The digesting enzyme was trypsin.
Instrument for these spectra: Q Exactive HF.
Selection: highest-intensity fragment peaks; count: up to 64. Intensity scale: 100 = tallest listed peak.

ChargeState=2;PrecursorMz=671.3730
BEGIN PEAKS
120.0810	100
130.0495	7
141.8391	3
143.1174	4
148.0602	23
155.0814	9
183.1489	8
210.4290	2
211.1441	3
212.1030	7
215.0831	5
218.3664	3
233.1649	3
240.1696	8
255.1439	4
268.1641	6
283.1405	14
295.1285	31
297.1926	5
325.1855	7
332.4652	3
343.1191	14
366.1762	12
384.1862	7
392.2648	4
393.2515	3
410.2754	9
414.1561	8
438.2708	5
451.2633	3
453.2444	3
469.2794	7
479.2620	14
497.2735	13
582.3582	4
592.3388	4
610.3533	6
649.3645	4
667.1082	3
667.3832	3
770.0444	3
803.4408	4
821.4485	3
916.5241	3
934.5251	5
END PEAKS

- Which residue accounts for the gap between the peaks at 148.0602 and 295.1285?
  For a gap of 147.0683, the match is phenylalanine (F), with residue mass 147.0684.

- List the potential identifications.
  GIGPIPGGATLIFE - confident, 99%

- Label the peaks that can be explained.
  120.08 [imm F]; 130.05 [y1-H2O]; 143.12 [a2]; 148.06 [y1]; 155.08 [int GP]; 183.15 [int PI-CO]; 211.14 [int PI]; 212.10 [int PGG]; 268.16 [int IGP]; 283.14 [int PGGA]; 295.13 [y2]; 297.19 [a4]; 325.19 [b4]; 384.19 [int PGGAT]; 410.28 [a5]; 438.27 [b5]; 497.27 [int PGGATL]; 592.34 [b7]; 649.36 [b8]; 803.44 [b10-H2O]; 821.45 [b10]; 916.52 [b11-H2O]; 934.53 [b11]

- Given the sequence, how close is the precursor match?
  Expected m/z 671.3743; deviation -1.9 ppm.

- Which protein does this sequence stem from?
  FK506-binding protein 2 (fpr2, Q4WHX4, Aspergillus fumigatus), residues 107 to 120 (shared; other genes: 7).

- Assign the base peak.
  m/z 120.0810 is imm F: the immonium ion of phenylalanine.

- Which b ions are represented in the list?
  b4, b5, b7, b8, b10 and b11.